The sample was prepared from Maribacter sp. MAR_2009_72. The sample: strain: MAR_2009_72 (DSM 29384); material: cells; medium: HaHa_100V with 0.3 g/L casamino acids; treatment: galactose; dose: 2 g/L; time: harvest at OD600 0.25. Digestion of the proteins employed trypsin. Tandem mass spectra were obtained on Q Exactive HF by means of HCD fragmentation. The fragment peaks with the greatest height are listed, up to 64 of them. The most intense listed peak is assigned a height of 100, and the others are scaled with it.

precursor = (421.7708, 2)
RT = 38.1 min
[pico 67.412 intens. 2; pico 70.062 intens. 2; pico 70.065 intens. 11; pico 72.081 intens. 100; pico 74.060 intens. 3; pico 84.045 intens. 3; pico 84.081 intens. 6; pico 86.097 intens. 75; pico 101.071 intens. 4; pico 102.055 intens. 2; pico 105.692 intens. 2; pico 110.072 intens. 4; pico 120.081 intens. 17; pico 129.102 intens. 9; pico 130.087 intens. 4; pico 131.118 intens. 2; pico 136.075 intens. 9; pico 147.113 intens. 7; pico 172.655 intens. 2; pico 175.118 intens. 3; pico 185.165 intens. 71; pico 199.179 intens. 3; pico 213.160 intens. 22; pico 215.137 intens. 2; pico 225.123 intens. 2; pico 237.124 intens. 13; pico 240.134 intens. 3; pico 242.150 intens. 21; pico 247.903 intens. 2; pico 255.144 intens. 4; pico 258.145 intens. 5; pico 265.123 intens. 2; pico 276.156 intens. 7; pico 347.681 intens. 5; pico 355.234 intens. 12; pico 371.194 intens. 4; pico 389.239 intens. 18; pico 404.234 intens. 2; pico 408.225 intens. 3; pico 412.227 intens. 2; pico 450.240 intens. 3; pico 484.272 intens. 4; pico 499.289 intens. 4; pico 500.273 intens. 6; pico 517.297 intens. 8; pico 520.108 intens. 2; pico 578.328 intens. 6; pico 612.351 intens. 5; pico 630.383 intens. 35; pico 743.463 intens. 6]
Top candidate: VLLQIEK, confident
Elemental formula: C39H71N9O11 | Calculated mass: 841.5273 Da | Matched intensity: 78% | Observed mass: 841.527 Da
Marked peaks: 72.081: imm. V | 84.045: imm. E-H2O | 84.081: imm. K-NH3 | 86.097: imm. L/I | 101.071: imm. Q | 102.055: imm. E | 129.102: y1-H2O | 130.087: y1-NH3 | 147.113: y1 | 185.165: a2 | 213.160: b2 | 242.150: internal LQ | 258.145: y2-H2O | 276.156: y2 | 355.234: internal LLQ | 371.194: internal QIE | 389.239: y3 | 499.289: y4-H2O | 500.273: y4-NH3 | 517.297: y4 | 630.383: y5 | 743.463: y6